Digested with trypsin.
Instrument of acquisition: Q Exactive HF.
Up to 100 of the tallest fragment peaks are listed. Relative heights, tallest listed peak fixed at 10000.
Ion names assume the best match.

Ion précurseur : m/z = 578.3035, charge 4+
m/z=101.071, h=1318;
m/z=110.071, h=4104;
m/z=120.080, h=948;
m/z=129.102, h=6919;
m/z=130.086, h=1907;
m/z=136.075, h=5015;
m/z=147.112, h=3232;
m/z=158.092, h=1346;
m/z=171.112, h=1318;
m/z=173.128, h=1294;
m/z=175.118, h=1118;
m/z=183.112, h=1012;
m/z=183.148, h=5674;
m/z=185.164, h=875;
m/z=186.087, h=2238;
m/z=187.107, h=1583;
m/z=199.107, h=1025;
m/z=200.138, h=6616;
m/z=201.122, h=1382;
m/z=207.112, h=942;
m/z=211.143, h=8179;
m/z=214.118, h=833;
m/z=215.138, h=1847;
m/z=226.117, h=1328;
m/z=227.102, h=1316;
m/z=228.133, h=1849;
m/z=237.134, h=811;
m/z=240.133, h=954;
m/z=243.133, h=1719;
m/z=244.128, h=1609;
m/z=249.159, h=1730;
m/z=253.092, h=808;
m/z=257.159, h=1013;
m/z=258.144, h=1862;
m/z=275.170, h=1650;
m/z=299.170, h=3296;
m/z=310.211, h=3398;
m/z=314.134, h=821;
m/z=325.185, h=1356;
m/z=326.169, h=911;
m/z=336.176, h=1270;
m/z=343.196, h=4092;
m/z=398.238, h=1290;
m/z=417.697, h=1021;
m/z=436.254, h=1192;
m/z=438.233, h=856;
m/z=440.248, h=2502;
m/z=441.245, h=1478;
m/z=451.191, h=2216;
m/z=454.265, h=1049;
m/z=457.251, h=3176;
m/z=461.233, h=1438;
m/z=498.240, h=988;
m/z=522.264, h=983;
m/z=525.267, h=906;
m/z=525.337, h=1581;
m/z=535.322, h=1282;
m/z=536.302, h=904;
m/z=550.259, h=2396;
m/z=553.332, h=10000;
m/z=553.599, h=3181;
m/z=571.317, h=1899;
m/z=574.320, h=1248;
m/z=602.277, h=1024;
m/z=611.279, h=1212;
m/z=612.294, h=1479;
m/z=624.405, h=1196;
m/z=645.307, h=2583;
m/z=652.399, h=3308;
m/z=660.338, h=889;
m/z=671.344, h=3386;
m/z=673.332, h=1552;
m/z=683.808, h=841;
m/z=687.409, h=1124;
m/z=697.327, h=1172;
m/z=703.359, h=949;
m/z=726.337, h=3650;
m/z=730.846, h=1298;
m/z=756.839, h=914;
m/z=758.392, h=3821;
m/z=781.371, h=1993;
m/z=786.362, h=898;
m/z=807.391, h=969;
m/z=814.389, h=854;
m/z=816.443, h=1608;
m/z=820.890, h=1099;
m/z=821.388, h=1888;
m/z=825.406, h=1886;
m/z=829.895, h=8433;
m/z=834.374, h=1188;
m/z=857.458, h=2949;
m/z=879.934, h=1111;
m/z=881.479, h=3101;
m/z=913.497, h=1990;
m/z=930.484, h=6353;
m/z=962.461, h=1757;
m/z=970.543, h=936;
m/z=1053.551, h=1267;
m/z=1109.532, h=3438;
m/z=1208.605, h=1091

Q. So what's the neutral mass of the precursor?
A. With 1.00728 as the proton mass, (m/z − 1.00728) × 4 = 2309.185 Da.

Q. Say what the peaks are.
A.
147.112,y1 +K
275.170,y2 +Q
438.233,y3 +Y
525.267,y4 +S
612.294,y5 +S
726.337,y6 +N
825.406,y7 +V
962.461,y8 +H
1109.532,y9 +F
1208.605,y10 +V
673.332,y11^2 +H
730.846,y12^2 +D
781.371,y13^2 +T
829.895,y14^2 +P
553.599,y14^3
244.128,b2 +KD
343.196,b3 +V
440.248,b4 +P
553.332,b5 +L
652.399,b6 +V
129.102,y1-H2O
130.086,y1-NH3
257.159,y2-H2O
258.144,y2-NH3
807.391,y7-H2O
820.890,y14-H2O^2
821.388,y14-NH3^2
226.117,b2-H2O
227.102,b2-NH3
325.185,b3-H2O
326.169,b3-NH3
535.322,b5-H2O
536.302,b5-NH3
525.337,a5
624.405,a6
310.211,internal VPL
314.134,internal PTD
451.191,internal PTDH
498.240,internal FHVN
550.259,internal PTDHV
697.327,internal PTDHVF
101.071,imm. Q
110.071,imm. H
120.080,imm. F
136.075,imm. Y

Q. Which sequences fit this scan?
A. KDVPLVPTDHVFHVNSSYQK
Certainty: very strong, 99%

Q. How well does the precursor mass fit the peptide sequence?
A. Referenced to the computed m/z of 578.3024, the error is +1.9 ppm.

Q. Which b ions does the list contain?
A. b2, b3, b4, b5 and b6.